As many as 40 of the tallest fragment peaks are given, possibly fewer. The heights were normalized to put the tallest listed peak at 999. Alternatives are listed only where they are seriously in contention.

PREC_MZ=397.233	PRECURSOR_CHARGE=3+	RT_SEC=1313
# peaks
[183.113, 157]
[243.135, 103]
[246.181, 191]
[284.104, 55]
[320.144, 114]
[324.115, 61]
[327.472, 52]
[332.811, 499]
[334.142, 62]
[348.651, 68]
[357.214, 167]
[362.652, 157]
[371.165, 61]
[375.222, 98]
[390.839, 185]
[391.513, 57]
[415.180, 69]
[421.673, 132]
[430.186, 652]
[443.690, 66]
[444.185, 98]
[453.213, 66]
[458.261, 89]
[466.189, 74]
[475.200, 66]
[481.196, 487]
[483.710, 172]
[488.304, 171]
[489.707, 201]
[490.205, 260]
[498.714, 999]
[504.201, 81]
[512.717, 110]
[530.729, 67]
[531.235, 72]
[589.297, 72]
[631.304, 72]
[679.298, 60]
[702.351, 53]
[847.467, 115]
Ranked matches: {"LTKDMLLEVK": 0.90}
Modified residues: none
Molecular formula: C53H96N12O16S
Bonds covered: 6 of 9
Precursor neutral mass: 1188.677 Da
Peaks accounted for: 246.18 y2 | 357.21 y3-H2O | 375.22 y3 | 458.26 b4 | 488.30 y4 | 589.30 b5 | 847.47 y7

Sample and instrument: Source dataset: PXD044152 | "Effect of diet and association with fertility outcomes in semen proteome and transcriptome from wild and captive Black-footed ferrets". The sample comes from Mustela nigripes. The sample: material: semen (pooled by diet group); method: C18 nanoLC 60 min, Orbitrap Exploris 480, data-dependent acquisition. Protease for the digest: trypsin.